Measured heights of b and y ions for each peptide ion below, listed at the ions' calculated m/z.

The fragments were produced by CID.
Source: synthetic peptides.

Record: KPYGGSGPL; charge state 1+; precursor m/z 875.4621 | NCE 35
1) 286.18 70 = y3
2) 373.21 46 = y4
3) 389.22 123 = b3
4) 430.23 39 = y5
5) 446.24 116 = b4
6) 487.25 424 = y6
7) 503.26 171 = b5
8) 590.29 436 = b6
9) 647.31 605 = b7
10) 650.31 531 = y7
11) 744.37 175 = b8
12) 747.37 1000 = y8

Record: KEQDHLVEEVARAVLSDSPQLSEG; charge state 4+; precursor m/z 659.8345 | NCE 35
1) 205.08 23 = y2
2) 213.43 3 = b5^3
3) 251.12 8 = b4^2
4) 251.13 8 = b6^3
5) 258.14 3 = b2
6) 284.15 6 = b7^3
7) 292.11 82 = y3
8) 327.17 7 = b8^3
9) 370.18 11 = b9^3
10) 376.19 16 = b6^2
11) 386.20 6 = b3
12) 403.20 9 = b10^3
13) 405.20 43 = y4
14) 425.72 17 = b7^2
15) 490.25 24 = b8^2
16) 501.23 24 = b4
17) 502.60 24 = b13^3
18) 533.26 11 = y5
19) 535.62 98 = b14^3
20) 554.77 33 = b9^2
21) 573.31 120 = b15^3
22) 602.32 57 = b16^3
23) 630.31 130 = y6
24) 638.29 83 = b5
25) 639.82 31 = b11^2
26) 669.68 177 = b18^3
27) 712.70 8 = y20^3
28) 715.37 19 = y14^2
29) 717.34 31 = y7
30) 751.37 58 = b6
31) 753.39 29 = b13^2
32) 764.90 13 = y15^2
33) 793.73 27 = y22^3
34) 802.92 148 = b14^2
35) 811.42 1000 = b22^3
36) 829.42 19 = y16^2
37) 832.37 17 = y8
38) 836.75 29 = y23^3
39) 850.44 17 = b7
40) 854.43 28 = b23^3
41) 859.47 222 = b15^2
42) 893.94 30 = y17^2
43) 902.98 37 = b16^2
44) 919.40 22 = y9
45) 943.48 16 = y18^2
46) 960.49 72 = b17^2
47) 979.48 5 = b8
48) 1000.02 29 = y19^2
49) 1004.01 178 = b18^2
50) 1032.48 15 = y10
51) 1052.54 9 = b19^2
52) 1068.55 1 = y20^2
53) 1108.53 6 = b9
54) 1116.57 116 = b20^2
55) 1131.55 42 = y11
56) 1202.59 2 = y12
57) 1207.60 1 = b10
58) 1216.62 3 = b22^2
59) 1278.63 1 = b11
60) 1281.15 1 = b23^2
61) 1434.73 1 = b12
62) 1604.84 1 = b14

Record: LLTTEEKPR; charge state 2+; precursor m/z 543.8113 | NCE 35
1) 175.12 24 = y1
2) 227.18 96 = b2
3) 265.16 5 = y4^2
4) 272.17 125 = y2
5) 328.22 59 = b3
6) 329.68 14 = y5^2
7) 380.20 57 = y6^2
8) 400.27 199 = y3
9) 429.27 12 = b4
10) 430.73 1000 = y7^2
11) 456.76 81 = b8^2
12) 487.27 213 = y8^2
13) 529.31 249 = y4
14) 558.31 27 = b5
15) 658.35 176 = y5
16) 687.36 61 = b6
17) 759.40 247 = y6
18) 815.45 38 = b7
19) 860.45 544 = y7
20) 912.50 14 = b8
21) 973.53 19 = y8

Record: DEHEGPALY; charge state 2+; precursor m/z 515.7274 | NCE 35
1) 182.08 432 = y1
2) 245.08 18 = b2
3) 295.17 355 = y2
4) 366.20 22 = y3
5) 368.65 8 = b7^2
6) 382.14 39 = b3
7) 425.19 377 = b8^2
8) 458.21 13 = y8^2
9) 463.26 41 = y4
10) 511.18 5 = b4
11) 520.28 1 = y5
12) 568.20 37 = b5
13) 649.32 18 = y6
14) 665.25 23 = b6
15) 736.29 433 = b7
16) 786.38 27 = y7
17) 849.37 1000 = b8

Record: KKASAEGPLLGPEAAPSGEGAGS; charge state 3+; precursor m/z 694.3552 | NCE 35
1) 234.11 2 = y3
2) 257.20 3 = b2
3) 291.13 9 = y4
4) 308.18 5 = b6^2
5) 328.23 1 = b3
6) 385.21 3 = b8^2
7) 415.27 4 = b4
8) 420.17 7 = y5
9) 441.76 47 = b9^2
10) 477.19 8 = y6
11) 486.30 11 = b5
12) 498.30 246 = b10^2
13) 526.81 138 = b11^2
14) 564.23 5 = y7
15) 575.33 10 = b12^2
16) 615.35 30 = b6
17) 661.28 70 = y8
18) 672.37 17 = b7
19) 675.37 157 = b14^2
20) 710.89 349 = b15^2
21) 732.32 19 = y9
22) 759.42 21 = b16^2
23) 769.42 5 = b8
24) 802.94 52 = b17^2
25) 803.35 52 = y10
26) 831.45 53 = b18^2
27) 882.50 24 = b9
28) 895.97 293 = b19^2
29) 924.48 433 = b20^2
30) 932.40 11 = y11
31) 960.00 1000 = b21^2
32) 976.98 5 = y22^2
33) 988.51 182 = b22^2
34) 995.59 54 = b10
35) 1029.45 14 = y12
36) 1052.61 44 = b11
37) 1086.47 89 = y13
38) 1199.55 7 = y14
39) 1278.71 1 = b13
40) 1409.69 1 = y16
41) 1420.78 2 = b15
42) 1466.71 1 = y17

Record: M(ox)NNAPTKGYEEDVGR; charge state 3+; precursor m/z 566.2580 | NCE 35
1) 166.11 1 = y3^2
2) 175.12 11 = y1
3) 223.62 9 = y4^2
4) 232.14 65 = y2
5) 262.09 113 = b2
6) 288.14 9 = y5^2
7) 331.21 158 = y3
8) 352.66 23 = y6^2
9) 376.13 101 = b3
10) 387.18 6 = b7^2
11) 415.69 26 = b8^2
12) 434.20 31 = y7^2
13) 446.24 114 = y4
14) 447.17 295 = b4
15) 462.71 16 = y8^2
16) 497.23 45 = b9^2
17) 526.75 56 = y9^2
18) 544.22 38 = b5
19) 561.75 6 = b10^2
20) 575.28 173 = y5
21) 577.28 39 = y10^2
22) 625.80 1000 = y11^2
23) 626.27 1000 = b11^2
24) 645.27 25 = b6
25) 661.32 711 = y12^2
26) 683.78 87 = b12^2
27) 704.32 215 = y6
28) 718.34 466 = y13^2
29) 733.32 29 = b13^2
30) 761.83 10 = b14^2
31) 773.36 10 = b7
32) 775.37 127 = y14^2
33) 830.38 29 = b8
34) 867.38 32 = y7
35) 924.41 73 = y8
36) 993.45 33 = b9
37) 1052.50 3 = y9
38) 1122.49 3 = b10
39) 1153.55 1 = y10
40) 1251.53 2 = b11